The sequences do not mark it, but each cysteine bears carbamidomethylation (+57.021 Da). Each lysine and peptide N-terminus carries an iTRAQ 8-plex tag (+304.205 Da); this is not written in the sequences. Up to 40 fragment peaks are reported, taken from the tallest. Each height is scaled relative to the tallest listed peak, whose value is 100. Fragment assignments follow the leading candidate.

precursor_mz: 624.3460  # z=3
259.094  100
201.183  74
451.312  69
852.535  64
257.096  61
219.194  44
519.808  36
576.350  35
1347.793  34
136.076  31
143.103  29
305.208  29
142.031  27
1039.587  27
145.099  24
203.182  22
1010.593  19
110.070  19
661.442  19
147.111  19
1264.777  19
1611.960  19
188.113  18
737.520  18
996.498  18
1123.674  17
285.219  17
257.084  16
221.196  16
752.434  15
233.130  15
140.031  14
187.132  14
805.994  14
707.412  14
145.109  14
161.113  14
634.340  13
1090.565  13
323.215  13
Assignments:
- 136.08: Imm-Y
- 305.21: intact tag
- 451.31: y1
- 661.44: y3
- 752.43: b4
- 996.50: b6
Best hit: YNVADEITPIK
ID confidence: high
Other contenders: ATVIDGDELTTK (very low)
Different peptides fit this precursor.
Elemental formula: C71[13C]14H139N19[15N]2O25 | Monoisotopic mass: 1870.0661 Da | Intensity explained: 17% | Bond coverage: 4 of 10 | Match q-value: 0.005 | Protein match: Peptidase S9 prolyl oligopeptidase catalytic domain-containing protein (Ahy_A01g004743, A0A445EWY5) | Residues: 659-669 | Organism: Arachis hypogaea | Neutral mass: 1870.016 Da | Residues whose order the peaks leave open: Y1-A4, D5-E6, I7-T8, P9-I10

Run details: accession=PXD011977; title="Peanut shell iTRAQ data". The sample was prepared from Arachis hypogaea. Sample details: run type: fraction series; material: shell; extract: high-pH reversed-phase peptide fraction; itraq channels: mixed treatment conditions. The sample was digested using trypsin. The experiment used TripleTOF 5600 as its mass spectrometer.